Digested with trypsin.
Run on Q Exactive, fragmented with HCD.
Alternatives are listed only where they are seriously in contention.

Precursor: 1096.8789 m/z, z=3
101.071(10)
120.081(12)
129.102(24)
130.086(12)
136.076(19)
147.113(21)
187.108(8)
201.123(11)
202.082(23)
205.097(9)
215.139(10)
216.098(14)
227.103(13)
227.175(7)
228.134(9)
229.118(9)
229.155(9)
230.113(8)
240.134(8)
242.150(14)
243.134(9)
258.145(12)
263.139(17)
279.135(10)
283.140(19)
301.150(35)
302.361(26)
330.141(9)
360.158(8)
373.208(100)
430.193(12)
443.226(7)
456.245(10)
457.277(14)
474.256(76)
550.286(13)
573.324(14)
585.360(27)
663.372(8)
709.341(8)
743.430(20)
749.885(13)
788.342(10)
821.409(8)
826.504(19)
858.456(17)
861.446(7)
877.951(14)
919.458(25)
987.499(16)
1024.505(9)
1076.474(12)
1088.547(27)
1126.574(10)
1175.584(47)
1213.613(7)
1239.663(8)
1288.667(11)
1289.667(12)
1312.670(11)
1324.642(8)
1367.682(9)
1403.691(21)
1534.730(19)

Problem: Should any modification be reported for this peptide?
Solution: Yes. Modification list: deamidation on Q4.

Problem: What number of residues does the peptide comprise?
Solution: Peptide length = 30 residues.

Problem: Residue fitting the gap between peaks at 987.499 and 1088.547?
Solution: The difference is 101.048, which corresponds to threonine (T), residue mass 101.048.

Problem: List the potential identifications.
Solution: NSVQ[Deamidated]TQEKPLSVNSQLMDLSTEDGLVTPEK 95%

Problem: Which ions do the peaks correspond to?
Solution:
- 101.07: imm. Q
- 129.10: y1-H2O
- 130.09: y1-NH3
- 147.11: y1
- 187.11: y3^2+
- 201.12: int(LS)
- 202.08: b2
- 216.10: int(SQ)
- 227.10: int(PE)
- 229.12: y4-NH3^2+
- 230.11: int(TQ)
- 242.15: int(QL)
- 258.15: y2-H2O
- 283.14: b3-H2O
- 301.15: b3
- 330.14: int(NSQ)
- 360.16: int(LMD)
- 373.21: y3
- 430.19: b4
- 443.23: int(NSQL)
- 456.25: y4-H2O
- 474.26: y4
- 573.32: y5
- 743.43: y7
- 788.34: b7
- 821.41: b15^2+
- 858.46: y8
- 877.95: b16^2+
- 987.50: y9
- 1088.55: y10
- 1126.57: b10
- 1175.58: y11
- 1213.61: b11
- 1288.67: y12
- 1289.67: y12 13C
- 1312.67: b12
- 1403.69: y13
- 1534.73: y14